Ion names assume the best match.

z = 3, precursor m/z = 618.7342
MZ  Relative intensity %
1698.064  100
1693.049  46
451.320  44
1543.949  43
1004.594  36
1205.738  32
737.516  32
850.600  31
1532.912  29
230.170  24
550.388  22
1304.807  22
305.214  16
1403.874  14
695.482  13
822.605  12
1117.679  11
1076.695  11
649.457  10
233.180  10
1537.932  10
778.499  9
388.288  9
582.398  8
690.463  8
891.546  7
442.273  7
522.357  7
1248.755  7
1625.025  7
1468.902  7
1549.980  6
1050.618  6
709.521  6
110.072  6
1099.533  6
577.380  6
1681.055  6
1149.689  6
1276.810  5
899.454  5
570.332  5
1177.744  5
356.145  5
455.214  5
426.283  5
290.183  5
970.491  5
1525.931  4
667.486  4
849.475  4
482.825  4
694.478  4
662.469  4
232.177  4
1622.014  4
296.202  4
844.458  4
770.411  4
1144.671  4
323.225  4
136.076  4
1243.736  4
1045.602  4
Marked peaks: 305.214 (whole tag) | 356.145 (int. PEE) | 451.320 (y1) | 455.214 (int. PEEV) | 550.388 (y2) | 649.457 (y3) | 709.521 (a1) | 737.516 (b1) | 778.499 (y4) | 822.605 (a2) | 850.600 (b2) | 1004.594 (y6) | 1076.695 (b4) | 1117.679 (y7) | 1177.744 (a5) | 1205.738 (b5) | 1276.810 (a6) | 1304.807 (b6) | 1403.874 (b7)
Hits:
1. (+304.21)-K(+304.21)LPEEVVK(+304.21) (confidence 99%)
Chemical formula: C67[13C]21H151N13[15N]6O22
Mass error: +0.0 ppm
Bond coverage: 6 of 7
From protein: U5 small nuclear ribonucleoprotein 200 kDa helicase (SNRNP200, A0A9F5IMA1)
Position in protein: 1083-1090
Organism: Python bivittatus
Residues the ladder does not order: P3-E4

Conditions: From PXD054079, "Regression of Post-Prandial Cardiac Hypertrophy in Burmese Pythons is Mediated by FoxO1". In terms of species, the sample is from Python bivittatus. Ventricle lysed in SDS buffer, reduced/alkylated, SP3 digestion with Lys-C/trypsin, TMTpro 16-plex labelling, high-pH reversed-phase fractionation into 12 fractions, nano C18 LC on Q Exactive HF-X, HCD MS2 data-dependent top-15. Sample conditions: material: heart ventricle tissue; mixed: pooled feeding timepoints (TMT multiplex). Protease: trypsin. Note that the instrument was Q Exactive HF-X. Charge deconvolution was applied to those fragments whose charge was readable.